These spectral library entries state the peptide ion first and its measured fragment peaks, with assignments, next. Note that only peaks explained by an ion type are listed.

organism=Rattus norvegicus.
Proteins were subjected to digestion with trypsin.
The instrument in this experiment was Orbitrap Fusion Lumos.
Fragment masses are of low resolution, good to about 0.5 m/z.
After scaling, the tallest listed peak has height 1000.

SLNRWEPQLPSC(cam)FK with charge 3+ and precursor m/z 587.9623
442.48 87 = b7++; 488.78 754 = y8++; 506.48 342 = b8++; 553.54 255 = y9++
562.83 1000 = b9++; 638.38 904 = y5+; 639.34 401 = y5+ iso1; 751.49 203 = y6+
752.56 101 = y6+ iso1; 781.67 302 = y12++; 786.51 543 = b6+; 787.45 201 = b6+ iso1
976.56 90 = y8+
Assignment confidence: very high, 99%

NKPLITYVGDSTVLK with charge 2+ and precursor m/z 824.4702
547.41 157 = y5+; 703.55 256 = y13++; 719.39 182 = y7+; 929.71 114 = b8+
1082.65 374 = y10+; 1195.77 122 = y11+; 1405.91 1000 = y13+; 1406.93 723 = y13+ iso1
Assignment confidence: very high, 99%